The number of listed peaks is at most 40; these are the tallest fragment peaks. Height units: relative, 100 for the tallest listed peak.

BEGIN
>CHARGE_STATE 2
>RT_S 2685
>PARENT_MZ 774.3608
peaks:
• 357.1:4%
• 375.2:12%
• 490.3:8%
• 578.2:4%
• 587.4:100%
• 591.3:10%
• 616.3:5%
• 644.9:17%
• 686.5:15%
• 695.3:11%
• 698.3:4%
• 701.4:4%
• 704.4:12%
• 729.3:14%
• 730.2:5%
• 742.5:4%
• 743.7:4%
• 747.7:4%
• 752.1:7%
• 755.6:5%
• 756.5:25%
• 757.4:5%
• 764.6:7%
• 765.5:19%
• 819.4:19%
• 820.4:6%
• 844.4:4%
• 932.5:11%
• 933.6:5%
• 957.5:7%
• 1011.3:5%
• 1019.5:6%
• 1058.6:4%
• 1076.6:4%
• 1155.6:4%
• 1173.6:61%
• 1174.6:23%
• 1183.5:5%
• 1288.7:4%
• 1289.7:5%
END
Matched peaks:
m/z 375.2: b4 or y3
m/z 490.3: y4
m/z 587.4: y11^2+
m/z 591.3: y5
m/z 616.3: b7
m/z 644.9: y12^2+
m/z 686.5: y13-18^2+
m/z 695.3: y13^2+
m/z 701.4: a8
m/z 704.4: y6
m/z 729.3: b8
m/z 730.2: b8 M+1
m/z 765.5: parent-18^2+
m/z 819.4: y7
m/z 820.4: y7 M+1
m/z 844.4: b9
m/z 932.5: y8
m/z 933.6: y8 M+1
m/z 957.5: b10
m/z 1019.5: y9
m/z 1076.6: y10
m/z 1173.6: y11
m/z 1174.6: y11 M+1
m/z 1288.7: y12
Rank 1: SATDPGSLDLTDAER, secure
Mods: none
Elemental formula: C62H102N18O28
Calculated mass: 1546.7111 Da
Bond coverage: 10 of 14
Measured neutral mass: 1546.707 Da
Order not shown by the fragments: S1-A2, D12-R15

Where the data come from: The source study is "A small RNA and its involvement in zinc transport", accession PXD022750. Taxon: Haloferax volcanii. Conditions of this sample: strain: H66; genotype: wild type; material: cells; extract: cytosolic fraction; medium: Hv-Ca medium with uracil; time: exponential phase (OD650 0.6-0.74). Peptides were generated by digestion with trypsin. Spectra were acquired by CID fragmentation; the instrument was LTQ Orbitrap Velos. Fragment tolerance: 0.5 m/z.